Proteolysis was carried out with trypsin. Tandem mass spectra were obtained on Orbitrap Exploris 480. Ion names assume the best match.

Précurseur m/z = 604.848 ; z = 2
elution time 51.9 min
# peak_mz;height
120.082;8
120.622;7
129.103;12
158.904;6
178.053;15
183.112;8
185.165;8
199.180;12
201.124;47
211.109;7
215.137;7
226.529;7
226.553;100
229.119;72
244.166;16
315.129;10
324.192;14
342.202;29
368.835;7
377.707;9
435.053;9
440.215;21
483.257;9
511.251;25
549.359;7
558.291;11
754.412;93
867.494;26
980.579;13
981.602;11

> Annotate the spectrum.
[(244.166, "y2"), (558.291, "y5"), (754.412, "y7"), (377.707, "y7++"), (867.494, "y8"), (980.579, "y9"), (229.119, "b2"), (342.202, "b3"), (129.103, "y1-H2O"), (211.109, "b2-H2O"), (324.192, "b3-H2O"), (201.124, "a2"), (315.129, "internal NEA"), (440.215, "internal PVNE"), (511.251, "internal PVNEA")]

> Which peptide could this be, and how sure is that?
1. EVIIPVNEAPK (near certain)